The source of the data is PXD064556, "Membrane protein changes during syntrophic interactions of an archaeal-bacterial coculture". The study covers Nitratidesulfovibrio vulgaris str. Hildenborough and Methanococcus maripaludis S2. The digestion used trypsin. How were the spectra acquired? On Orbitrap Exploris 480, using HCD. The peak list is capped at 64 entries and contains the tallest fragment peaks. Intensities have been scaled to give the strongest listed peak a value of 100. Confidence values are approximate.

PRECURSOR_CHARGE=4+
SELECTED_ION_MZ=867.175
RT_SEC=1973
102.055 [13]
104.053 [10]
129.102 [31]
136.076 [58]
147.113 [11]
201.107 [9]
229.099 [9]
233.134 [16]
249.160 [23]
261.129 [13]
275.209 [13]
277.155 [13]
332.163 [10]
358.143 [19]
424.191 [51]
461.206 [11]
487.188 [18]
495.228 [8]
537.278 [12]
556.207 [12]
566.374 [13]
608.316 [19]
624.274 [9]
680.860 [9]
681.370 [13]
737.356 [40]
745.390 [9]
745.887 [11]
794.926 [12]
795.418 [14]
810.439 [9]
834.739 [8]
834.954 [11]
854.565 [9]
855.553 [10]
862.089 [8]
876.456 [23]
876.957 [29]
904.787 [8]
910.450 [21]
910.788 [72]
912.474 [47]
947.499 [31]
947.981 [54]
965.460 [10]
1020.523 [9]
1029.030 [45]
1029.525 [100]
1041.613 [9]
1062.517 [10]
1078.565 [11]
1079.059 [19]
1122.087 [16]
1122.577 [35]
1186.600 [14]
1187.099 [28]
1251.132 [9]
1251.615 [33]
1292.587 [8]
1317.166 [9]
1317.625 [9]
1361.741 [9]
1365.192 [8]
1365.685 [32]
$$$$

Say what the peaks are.
147.113 y_1, 275.209 y_2, 566.374 y_4, 810.439 y_6, 1062.517 y_8, 680.860 y_11^2+, 745.390 y_12^2+, 794.926 y_13^2+, 876.456 y_14^2+, 947.499 y_16^2+, 1029.030 y_17^2+, 1078.565 y_18^2+, 1122.087 y_19^2+, 1186.600 y_20^2+, 1251.132 y_21^2+, 1365.192 y_23^2+, 910.450 y_23^3+, 277.155 b_2, 424.191 b_3, 537.278 b_4, 608.316 b_5, 737.356 b_6, 965.460 b_8, 129.102 y_1-H2O, 1020.523 y_17-NH3^2+, 1292.587 b_11-H2O, 249.160 a_2, 358.143 internal EPM, 461.206 internal M[Oxidation]IAE, 487.188 internal EPME, 495.228 internal YM[Oxidation]IA, 102.055 imm. E, 104.053 imm. M, 136.076 imm. Y, 745.887 y_12^2+ isotope, 876.957 y_14^2+ isotope, 1029.525 y_17^2+ isotope, 1079.059 y_18^2+ isotope, 1187.099 y_20^2+ isotope

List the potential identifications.
LYM[Oxidation]IAEPMEESVYAAYVEGKLHDEDYKKK
Chance of being right: 99%

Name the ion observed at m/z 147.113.
The m/z 147.113 peak is y_1, meaning the last residue (K), charge 1+.